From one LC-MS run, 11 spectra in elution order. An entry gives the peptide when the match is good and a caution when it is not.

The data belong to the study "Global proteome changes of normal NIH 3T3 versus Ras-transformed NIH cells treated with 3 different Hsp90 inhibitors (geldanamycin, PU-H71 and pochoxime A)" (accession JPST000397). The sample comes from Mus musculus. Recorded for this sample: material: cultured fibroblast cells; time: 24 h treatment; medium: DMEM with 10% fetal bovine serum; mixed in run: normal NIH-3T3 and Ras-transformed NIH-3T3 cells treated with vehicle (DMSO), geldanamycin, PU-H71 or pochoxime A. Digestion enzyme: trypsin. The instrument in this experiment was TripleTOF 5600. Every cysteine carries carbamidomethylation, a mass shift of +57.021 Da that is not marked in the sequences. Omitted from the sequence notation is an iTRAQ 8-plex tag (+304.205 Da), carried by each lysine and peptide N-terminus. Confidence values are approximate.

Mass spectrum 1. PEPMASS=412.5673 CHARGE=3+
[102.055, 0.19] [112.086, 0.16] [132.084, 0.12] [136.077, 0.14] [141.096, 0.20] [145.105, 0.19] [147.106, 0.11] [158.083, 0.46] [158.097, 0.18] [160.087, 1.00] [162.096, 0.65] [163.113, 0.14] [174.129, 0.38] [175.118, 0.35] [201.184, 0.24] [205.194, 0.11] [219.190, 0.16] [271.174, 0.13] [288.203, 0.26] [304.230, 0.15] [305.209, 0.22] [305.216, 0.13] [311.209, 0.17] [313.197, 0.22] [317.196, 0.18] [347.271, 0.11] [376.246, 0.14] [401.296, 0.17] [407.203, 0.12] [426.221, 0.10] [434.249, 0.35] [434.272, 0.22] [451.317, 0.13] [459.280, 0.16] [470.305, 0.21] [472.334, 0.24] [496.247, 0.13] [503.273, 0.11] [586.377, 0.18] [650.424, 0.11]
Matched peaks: y1 +R = 175.118, y2 +I = 288.203, y5 +NAI = 586.377, b1 +E = 434.249, y2-NH3 = 271.174, b2-H2O = 503.273, immonium E = 102.055, immonium R-NH3 = 112.086
Possible identities:
- ESENAIIR, very strong, 98%
Monoisotopic mass: 1234.6824 Da; Neutral mass: 1234.680 Da

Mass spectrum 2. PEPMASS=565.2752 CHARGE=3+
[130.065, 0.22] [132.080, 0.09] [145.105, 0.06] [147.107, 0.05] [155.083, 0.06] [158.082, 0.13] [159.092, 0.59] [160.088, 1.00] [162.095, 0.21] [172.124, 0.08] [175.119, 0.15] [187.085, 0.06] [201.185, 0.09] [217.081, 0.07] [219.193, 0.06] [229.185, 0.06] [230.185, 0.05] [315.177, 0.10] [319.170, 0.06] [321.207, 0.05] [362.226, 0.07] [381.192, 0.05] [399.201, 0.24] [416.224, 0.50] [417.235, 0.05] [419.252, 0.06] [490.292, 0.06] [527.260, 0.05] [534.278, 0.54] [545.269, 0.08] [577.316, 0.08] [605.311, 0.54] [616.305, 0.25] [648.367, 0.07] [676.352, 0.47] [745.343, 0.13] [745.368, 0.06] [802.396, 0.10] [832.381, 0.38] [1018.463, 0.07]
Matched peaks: y1 +R = 175.119, y3 +GS = 319.170, y3++ = 160.088, y4 +P = 416.224, y5 +E = 545.269, y6 +A = 616.305, y7 +E = 745.343, y8 +S = 832.381, y9 +W = 1018.463, b1 +G = 362.226, b2 +G = 419.252, b3 +D = 534.278, b4 +A = 605.311, b5 +A = 676.352, y4-NH3 = 399.201, y5-H2O = 527.260, int SE = 217.081, immonium W = 159.092
Possible identities:
- GGDAAWSEAEPGSR, very strong, 99%
Monoisotopic mass: 1692.8010 Da; Neutral mass: 1692.804 Da

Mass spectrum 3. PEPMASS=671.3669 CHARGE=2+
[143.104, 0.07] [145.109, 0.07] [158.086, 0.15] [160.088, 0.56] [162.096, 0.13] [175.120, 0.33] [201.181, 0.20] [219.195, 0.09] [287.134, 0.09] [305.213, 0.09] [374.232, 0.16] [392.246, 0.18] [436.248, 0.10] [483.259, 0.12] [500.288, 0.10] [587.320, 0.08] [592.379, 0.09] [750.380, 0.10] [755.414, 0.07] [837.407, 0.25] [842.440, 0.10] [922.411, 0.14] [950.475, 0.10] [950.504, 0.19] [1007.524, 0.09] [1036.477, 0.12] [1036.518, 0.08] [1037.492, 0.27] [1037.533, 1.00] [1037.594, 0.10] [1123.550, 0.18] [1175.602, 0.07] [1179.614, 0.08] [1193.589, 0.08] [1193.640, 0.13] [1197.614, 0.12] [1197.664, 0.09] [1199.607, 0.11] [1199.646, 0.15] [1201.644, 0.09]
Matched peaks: y1 +R = 175.120, y4 +PVE = 500.288, y5 +S = 587.320, y6 +Y = 750.380, y7 +S = 837.407, y8 +L = 950.504, b1 +S = 392.246, b4 +LSY = 755.414, b5 +S = 842.440, y2-NH3 = 287.134, y4-NH3 = 483.259, intact tag = 305.213
Possible identities:
- SLSYSPVER, very strong, 99%
Monoisotopic mass: 1340.7243 Da; Neutral mass: 1340.719 Da

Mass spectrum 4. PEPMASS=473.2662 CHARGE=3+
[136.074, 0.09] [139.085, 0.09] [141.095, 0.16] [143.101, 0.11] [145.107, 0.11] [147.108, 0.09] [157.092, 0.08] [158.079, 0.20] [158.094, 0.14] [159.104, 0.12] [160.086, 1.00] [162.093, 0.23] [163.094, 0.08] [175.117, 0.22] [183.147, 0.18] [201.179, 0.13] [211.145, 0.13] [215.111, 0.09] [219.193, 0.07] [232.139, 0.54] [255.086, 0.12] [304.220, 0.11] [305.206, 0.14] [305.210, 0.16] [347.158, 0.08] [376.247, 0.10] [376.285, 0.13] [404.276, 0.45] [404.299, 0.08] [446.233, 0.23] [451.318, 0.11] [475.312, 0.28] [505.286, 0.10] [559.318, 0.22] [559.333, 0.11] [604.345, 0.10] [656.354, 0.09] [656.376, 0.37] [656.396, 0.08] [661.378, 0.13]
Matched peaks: y1 +R = 175.117, y2 +G = 232.139, y3 +D = 347.158, y4 +V = 446.233, y5 +L = 559.318, y6 +P = 656.376, b1 +V = 404.276, b2 +A = 475.312, b3 +E = 604.345, b4 +G = 661.378, y1-NH3 = 158.094, y2-NH3 = 215.111, a1 = 376.285, intact tag = 305.210
Possible identities:
- VAEGTPLVDGR, very strong, 99%
Monoisotopic mass: 1416.7879 Da; Neutral mass: 1416.777 Da

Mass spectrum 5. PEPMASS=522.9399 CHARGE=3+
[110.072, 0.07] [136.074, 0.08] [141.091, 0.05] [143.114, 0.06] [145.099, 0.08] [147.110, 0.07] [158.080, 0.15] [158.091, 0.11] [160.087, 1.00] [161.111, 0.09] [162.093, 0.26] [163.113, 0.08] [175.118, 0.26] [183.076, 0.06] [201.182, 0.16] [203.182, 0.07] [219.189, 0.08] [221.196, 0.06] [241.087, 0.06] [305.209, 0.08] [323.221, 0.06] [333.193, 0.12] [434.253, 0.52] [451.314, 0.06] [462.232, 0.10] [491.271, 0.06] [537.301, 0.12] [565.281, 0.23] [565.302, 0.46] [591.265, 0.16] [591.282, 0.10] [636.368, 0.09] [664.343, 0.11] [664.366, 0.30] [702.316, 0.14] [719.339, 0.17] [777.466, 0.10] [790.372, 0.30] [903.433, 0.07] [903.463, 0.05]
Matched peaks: y1 +R = 175.118, y3 +SA = 333.193, y4 +E = 462.232, y5 +E = 591.265, y6 +Q = 719.339, y7 +A = 790.372, y8 +L = 903.463, b1 +E = 434.253, b2 +M = 565.302, b3 +V = 664.366, y1-NH3 = 158.091, y6-NH3 = 702.316, a2 = 537.301, a3 = 636.368
Possible identities:
- EMVLAQEESAR, very strong, 99%
Monoisotopic mass: 1565.8026 Da; Neutral mass: 1565.798 Da

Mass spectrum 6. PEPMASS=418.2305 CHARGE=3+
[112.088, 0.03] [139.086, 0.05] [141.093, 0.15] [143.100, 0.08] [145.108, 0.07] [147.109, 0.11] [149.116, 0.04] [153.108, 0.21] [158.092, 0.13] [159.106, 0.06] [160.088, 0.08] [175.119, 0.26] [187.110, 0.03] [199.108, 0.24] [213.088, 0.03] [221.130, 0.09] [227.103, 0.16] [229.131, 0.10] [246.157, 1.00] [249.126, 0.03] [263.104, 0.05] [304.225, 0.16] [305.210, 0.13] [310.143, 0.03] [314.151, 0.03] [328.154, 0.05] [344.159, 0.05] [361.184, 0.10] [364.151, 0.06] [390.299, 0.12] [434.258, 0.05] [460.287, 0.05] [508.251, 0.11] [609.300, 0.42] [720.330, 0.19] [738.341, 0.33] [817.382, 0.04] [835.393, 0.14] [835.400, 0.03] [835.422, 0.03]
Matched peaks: y1 +R = 175.119, y4 +SVV = 460.287, b1 +E = 434.258, y1-NH3 = 158.092, immonium R-NH3 = 112.088
Possible identities:
- EMDLSVVR, moderate, 75%
- LTPEDFAR, very weak, 10%
The evidence is split between these peptides.
Neutral mass: 1251.670 Da

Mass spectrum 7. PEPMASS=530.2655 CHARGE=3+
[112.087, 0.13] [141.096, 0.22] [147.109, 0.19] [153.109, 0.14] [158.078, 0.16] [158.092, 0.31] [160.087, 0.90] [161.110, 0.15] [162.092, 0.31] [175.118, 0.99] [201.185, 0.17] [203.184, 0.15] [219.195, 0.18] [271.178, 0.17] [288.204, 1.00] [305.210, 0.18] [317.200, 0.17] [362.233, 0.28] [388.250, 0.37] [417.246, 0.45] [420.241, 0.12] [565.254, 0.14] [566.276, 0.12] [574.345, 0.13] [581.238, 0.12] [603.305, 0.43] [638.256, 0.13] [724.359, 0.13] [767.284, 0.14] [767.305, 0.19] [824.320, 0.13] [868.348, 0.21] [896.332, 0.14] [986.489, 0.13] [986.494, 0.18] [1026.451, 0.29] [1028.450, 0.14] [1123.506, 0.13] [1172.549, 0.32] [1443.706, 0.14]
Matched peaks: y1 +R = 175.118, y2 +I = 288.204, y3 +E = 417.246, y5 +AD = 603.305, b6 = 986.494, b8 +AD = 1172.549, y1-NH3 = 158.092, y2-NH3 = 271.178, immonium R-NH3 = 112.087, intact tag = 305.210
Possible identities:
- SFCSTVADEIR, strong, 90%
Monoisotopic mass: 1587.7870 Da; Neutral mass: 1587.775 Da

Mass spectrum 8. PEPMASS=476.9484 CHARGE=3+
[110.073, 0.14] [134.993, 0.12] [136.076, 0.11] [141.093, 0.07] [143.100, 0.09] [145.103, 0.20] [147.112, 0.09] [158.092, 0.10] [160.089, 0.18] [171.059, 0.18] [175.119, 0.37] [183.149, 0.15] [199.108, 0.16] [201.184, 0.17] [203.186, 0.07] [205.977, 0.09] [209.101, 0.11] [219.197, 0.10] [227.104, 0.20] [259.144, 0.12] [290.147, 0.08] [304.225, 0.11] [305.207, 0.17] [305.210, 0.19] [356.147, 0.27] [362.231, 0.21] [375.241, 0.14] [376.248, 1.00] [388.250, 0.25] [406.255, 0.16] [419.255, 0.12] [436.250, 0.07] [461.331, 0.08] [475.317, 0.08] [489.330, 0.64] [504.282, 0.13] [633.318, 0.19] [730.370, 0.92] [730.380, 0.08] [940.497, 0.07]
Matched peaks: y1 +R = 175.119, y3 +VT = 375.241, y4 +E = 504.282, y5 +E = 633.318, y6 +P = 730.370, y8 +PL = 940.497, b1 +A = 376.248, b2 +I = 489.330, y1-NH3 = 158.092, y2-NH3 = 259.144, a2 = 461.331, int PE-CO = 199.108, int PE = 227.104, intact tag = 305.210
Possible identities:
- AIPLPEEVTR, very strong, 99%
Monoisotopic mass: 1427.8291 Da; Neutral mass: 1427.823 Da

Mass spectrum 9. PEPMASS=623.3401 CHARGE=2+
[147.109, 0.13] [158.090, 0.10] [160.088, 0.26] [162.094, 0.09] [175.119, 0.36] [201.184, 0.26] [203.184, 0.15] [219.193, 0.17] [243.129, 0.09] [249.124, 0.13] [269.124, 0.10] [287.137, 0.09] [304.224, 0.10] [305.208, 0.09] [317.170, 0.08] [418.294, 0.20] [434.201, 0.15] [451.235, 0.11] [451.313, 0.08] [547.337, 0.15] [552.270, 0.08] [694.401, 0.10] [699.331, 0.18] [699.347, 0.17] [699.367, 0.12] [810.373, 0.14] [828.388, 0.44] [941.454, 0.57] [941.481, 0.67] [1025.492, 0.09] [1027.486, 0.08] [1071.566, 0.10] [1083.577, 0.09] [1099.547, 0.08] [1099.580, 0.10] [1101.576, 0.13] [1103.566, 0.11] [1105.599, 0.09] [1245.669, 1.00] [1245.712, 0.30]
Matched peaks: y1 +R = 175.119, y3 +FE = 451.235, y4 +T = 552.270, y5 +F = 699.347, y6 +E = 828.388, b1 +I = 418.294, b2 +E = 547.337, b3 +F = 694.401, b6 +TFE = 1071.566, y1-NH3 = 158.090, y2-NH3 = 287.137, y3-NH3 = 434.201, y6-H2O = 810.373, prec = 1245.669
Possible identities:
- IEFTFER, very strong, 99%
Monoisotopic mass: 1244.6708 Da; Neutral mass: 1244.666 Da

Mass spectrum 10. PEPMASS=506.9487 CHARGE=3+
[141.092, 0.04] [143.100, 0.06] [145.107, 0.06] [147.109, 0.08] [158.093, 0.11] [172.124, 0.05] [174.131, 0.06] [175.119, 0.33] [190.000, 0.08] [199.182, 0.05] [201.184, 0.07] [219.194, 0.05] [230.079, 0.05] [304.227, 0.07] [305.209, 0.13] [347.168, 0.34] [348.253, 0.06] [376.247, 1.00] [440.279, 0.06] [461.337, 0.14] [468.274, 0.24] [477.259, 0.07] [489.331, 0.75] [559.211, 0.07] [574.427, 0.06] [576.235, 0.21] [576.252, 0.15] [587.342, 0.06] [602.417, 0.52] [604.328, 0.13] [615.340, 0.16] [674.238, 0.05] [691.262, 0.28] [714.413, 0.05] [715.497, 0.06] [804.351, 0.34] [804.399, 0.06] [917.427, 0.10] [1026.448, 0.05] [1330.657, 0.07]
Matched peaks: y1 +R = 175.119, y3 +GD = 347.168, y5 +ND = 576.235, y6 +D = 691.262, y7 +L = 804.351, y8 +I = 917.427, b1 +A = 376.247, b2 +I = 489.331, b3 +L = 602.417, b4 +I = 715.497, y1-NH3 = 158.093, y5-NH3 = 559.211, y6-NH3 = 674.238, a1 = 348.253, a2 = 461.337, a3 = 574.427, int DN = 230.079, intact tag = 305.209
Possible identities:
- AILILDNDGDR, very strong, 99%
Monoisotopic mass: 1517.8356 Da; Neutral mass: 1517.824 Da

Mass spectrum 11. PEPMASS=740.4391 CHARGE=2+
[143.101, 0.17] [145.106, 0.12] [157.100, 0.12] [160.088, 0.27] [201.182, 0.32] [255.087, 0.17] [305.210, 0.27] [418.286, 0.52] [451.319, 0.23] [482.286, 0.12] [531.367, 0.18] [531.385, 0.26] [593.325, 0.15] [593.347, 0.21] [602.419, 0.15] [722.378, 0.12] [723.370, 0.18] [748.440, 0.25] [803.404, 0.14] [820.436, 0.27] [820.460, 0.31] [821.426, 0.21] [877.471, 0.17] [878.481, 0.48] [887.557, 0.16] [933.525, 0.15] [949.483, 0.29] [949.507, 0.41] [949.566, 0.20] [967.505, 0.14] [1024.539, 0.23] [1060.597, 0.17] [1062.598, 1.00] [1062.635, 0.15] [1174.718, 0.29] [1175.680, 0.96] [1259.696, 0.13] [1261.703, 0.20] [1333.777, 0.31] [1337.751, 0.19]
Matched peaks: y5 = 593.347, y6 +E = 722.378, y8 +GV = 878.481, y9 +A = 949.507, y10 +L = 1062.598, b2 +LL = 531.385, b3 +A = 602.419, b6 +GVE = 887.557
Possible identities:
- LLAGVEYVVGR, very strong, 99%
Monoisotopic mass: 1478.8764 Da; Neutral mass: 1478.864 Da